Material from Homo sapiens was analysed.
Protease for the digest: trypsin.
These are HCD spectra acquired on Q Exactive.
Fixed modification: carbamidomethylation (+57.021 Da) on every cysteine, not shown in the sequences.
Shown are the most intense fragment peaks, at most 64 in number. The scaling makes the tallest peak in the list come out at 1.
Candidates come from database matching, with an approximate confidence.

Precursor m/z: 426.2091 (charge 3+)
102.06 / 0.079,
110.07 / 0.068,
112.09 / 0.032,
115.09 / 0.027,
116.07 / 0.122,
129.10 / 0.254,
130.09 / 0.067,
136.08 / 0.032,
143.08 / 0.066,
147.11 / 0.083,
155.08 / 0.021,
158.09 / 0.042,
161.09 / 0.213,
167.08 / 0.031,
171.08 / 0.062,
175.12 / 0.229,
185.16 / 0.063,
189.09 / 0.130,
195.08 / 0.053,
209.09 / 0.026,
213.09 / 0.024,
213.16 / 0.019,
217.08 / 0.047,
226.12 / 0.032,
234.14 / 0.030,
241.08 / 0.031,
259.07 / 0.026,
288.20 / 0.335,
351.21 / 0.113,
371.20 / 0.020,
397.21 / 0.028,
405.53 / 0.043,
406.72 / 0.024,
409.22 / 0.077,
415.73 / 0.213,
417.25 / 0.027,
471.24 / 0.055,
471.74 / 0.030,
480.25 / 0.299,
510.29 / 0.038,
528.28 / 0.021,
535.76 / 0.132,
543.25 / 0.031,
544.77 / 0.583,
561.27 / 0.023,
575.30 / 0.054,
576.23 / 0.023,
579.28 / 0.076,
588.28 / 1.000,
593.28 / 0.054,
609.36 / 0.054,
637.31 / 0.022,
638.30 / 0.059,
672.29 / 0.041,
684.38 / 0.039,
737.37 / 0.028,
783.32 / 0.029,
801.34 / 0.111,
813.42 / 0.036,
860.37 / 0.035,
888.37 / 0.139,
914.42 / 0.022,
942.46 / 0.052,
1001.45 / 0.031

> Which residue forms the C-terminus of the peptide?
The residue is arginine (R).

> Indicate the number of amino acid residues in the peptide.
It contains 10 residues.

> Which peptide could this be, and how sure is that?
TSEEERQEIR
Est. probability: 0.99

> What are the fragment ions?
102.06	imm E
112.09	imm R-NH3
158.09	y1-NH3
161.09	a2
171.08	b2-H2O
175.12	y1
189.09	b2
217.08	int. SE
288.20	y2
351.21	y5++
406.72	y6-H2O++
415.73	y6++
417.25	y3
471.24	y7-H2O++
471.74	y7-NH3++
480.25	y7++
528.28	y4-NH3
535.76	y8-H2O++
543.25	int. EERQ
544.77	y8++
579.28	y9-H2O++
588.28	y9++
684.38	y5-NH3
813.42	y6-NH3
860.37	b7
942.46	y7-NH3

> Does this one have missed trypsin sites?
1 in total, after R6.

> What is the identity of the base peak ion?
Ion y9++ is the peak at m/z 588.28: the last 9 residues (SEEERQEIR), charge 2+.

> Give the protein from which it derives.
Phosphatase and actin regulator 2 (PHACTR2, O75167), residues 501 to 510.